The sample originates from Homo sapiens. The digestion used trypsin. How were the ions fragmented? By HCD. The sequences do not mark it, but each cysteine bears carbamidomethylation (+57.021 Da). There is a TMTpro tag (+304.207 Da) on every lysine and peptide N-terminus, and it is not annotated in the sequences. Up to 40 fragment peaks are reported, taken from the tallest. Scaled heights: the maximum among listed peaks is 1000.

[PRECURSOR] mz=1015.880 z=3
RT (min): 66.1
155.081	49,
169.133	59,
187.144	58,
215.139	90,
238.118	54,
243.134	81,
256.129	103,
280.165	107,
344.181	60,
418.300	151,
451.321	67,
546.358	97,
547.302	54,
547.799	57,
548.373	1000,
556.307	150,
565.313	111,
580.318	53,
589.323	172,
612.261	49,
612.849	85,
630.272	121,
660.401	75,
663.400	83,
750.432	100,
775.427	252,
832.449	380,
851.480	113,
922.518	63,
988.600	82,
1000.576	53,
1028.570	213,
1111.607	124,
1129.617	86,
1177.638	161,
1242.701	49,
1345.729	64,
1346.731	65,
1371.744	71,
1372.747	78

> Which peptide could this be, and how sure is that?
IQNDGPVTIELESPAPGTATSDPK (secure)

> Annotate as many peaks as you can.
451.321: y1, 548.373: y2, 663.400: y3, 750.432: y4, 851.480: y5, 922.518: y6, 1177.638: y9, 589.323: y9 2+, 1345.729: y11, 418.300: b1, 546.358: b2, 660.401: b3, 775.427: b4, 832.449: b5, 1028.570: b7, 1129.617: b8, 1242.701: b9, 1371.744: b10, 580.318: y9-H2O 2+, 1111.607: b8-H2O, 1000.576: a7, 155.081: internal GP, 187.144: internal TI-CO, 215.139: internal TI, 238.118: internal SPA-H2O, 243.134: internal IE, 256.129: internal SPA, 344.181: internal TIE, 1346.731: y11 isotope, 1372.747: b10 isotope

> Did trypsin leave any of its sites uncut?
No.

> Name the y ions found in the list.
y1, y2, y3, y4, y5, y6, y9 and y11.